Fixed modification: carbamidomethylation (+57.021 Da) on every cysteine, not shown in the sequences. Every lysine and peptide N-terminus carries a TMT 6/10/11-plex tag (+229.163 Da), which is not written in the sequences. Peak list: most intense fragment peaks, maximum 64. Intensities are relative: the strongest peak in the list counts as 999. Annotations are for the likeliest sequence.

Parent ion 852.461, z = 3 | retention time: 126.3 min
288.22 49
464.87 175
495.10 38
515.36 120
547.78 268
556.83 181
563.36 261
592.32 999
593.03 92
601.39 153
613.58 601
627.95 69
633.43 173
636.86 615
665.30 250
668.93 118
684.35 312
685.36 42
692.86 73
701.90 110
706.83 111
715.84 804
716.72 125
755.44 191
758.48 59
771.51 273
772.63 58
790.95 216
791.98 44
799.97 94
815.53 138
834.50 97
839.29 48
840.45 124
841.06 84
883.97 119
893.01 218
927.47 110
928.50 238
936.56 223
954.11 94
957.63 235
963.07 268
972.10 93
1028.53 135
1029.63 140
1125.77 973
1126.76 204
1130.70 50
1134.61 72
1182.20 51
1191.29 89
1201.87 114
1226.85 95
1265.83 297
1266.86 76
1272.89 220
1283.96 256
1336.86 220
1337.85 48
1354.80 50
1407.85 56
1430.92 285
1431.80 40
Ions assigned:
- 288.22: y2
- 563.36: y10 2+
- 613.58: y5
- 627.95: b11-H2O 2+
- 636.86: b11 2+
- 684.35: y6
- 685.36: y6 13C
- 715.84: b13 2+
- 758.48: b5
- 771.51: y7
- 772.63: y7 13C
- 799.97: b15 2+
- 815.53: b6
- 893.01: b16 2+
- 928.50: b7
- 936.56: b17 2+
- 957.63: y8
- 972.10: b18 2+
- 1028.53: y9
- 1029.63: b8
- 1125.77: y10
- 1126.76: y10 13C
- 1130.70: b9
- 1134.61: b21 2+
- 1182.20: b22-H2O 2+
- 1191.29: b22 2+
- 1201.87: b10
- 1226.85: y11
- 1272.89: b11
- 1283.96: y12
- 1354.80: y13
- 1407.85: y14-H2O
- 1430.92: b13
- 1431.80: b13 13C
Interpretation: LSQEAGITTAAGTPAWSAPEVLR (prob. 99%)
Explained intensity: 59%
Bond coverage: 16 of 22
Observed mass: 2554.361 Da

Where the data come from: Organism(s): Paratrimastix pyriformis. Protein cleavage by trypsin. Tandem mass spectra were obtained on Orbitrap Fusion by means of CID fragmentation. Fragment tolerance: 0.5 m/z.